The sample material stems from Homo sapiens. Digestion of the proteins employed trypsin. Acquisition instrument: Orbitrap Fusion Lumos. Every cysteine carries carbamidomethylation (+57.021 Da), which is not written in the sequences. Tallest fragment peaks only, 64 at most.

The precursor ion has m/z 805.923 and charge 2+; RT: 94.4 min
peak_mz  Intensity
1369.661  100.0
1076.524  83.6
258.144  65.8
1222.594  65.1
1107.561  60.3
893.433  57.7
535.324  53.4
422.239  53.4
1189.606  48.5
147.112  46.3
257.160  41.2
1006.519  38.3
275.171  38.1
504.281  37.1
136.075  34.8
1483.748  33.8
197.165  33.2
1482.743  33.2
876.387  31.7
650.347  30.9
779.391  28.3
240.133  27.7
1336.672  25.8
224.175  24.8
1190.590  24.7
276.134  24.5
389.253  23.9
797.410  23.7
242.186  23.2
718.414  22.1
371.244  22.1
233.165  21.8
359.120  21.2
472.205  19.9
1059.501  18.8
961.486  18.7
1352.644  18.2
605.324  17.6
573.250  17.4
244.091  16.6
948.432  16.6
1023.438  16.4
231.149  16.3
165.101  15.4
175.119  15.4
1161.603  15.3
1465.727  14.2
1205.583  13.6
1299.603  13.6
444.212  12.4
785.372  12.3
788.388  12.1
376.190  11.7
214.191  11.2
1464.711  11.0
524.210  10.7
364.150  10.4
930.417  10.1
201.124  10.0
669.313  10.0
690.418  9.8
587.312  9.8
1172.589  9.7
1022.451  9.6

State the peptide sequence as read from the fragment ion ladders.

For precursor m/z 805.923 and charge 2+: neutral mass 1609.831 Da.

Series: y; read from: C-terminus; start: water plus a proton (19.018):
y1 147.112: +128.094 = K
y2 275.171: +128.059 = Q
y3 422.239: +147.068 = F
y4 535.324: +113.085 = L/I
y5 650.347: +115.023 = D
y6 779.391: +129.044 = E
y7 893.433: +114.042 = N
y8 1006.519: +113.086 = L/I
y9 1107.561: +101.042 = T
y10 1222.594: +115.033 = D
y11 1369.661: +147.067 = F
y12 1482.743: +113.082 = L/I
The gap from the last y ion to the whole peptide (MH+) is 128.10, which corresponds to K

Start at 1.007 (a proton) and follow the b series from the N-terminus:
b2 242.186: +241.179 = possibly K + L/I (order not shown)
b3 389.253: +147.067 = F
b4 504.281: +115.028 = D
b5 605.324: +101.043 = T
b6 718.414: +113.090 = L/I
b8 961.486: +243.072 = possibly D + Q, or E + N (order not shown)
b9 1076.524: +115.038 = D
b10 1189.606: +113.082 = L/I
b11 1336.672: +147.066 = F
Beyond the last b ion, up to the whole peptide (MH+, less water): 256.16 = possibly K + Q (order not shown)

The peptide that matches is KLFDTLNEDLFQK, with a calculated mass of 1609.835 Da. The ladders do not distinguish L from I.

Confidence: 0.99
Fragment matches:
y1	147.112
a2	214.191
b2-H2O	224.175
b2	242.186
internal NE	244.091
y2-H2O	257.160
y2-NH3	258.144
y2	275.171
internal FQ	276.134
internal NED	359.120
internal FDT	364.150
b3-H2O	371.244
b3	389.253
y3	422.239
internal LNED	472.205
b4	504.281
y4	535.324
b5-H2O	587.312
b5	605.324
y5	650.347
a6	690.418
b6	718.414
y6	779.391
precursor-NH3(2+)	797.410
y7	893.433
b8	961.486
y8	1006.519
b9-NH3	1059.501
b9	1076.524
y9	1107.561
b10-NH3	1172.589
b10	1189.606
y10	1222.594
b11	1336.672
y11-NH3	1352.644
y11	1369.661
y12-NH3	1465.727
y12	1482.743
y12 iso1	1483.748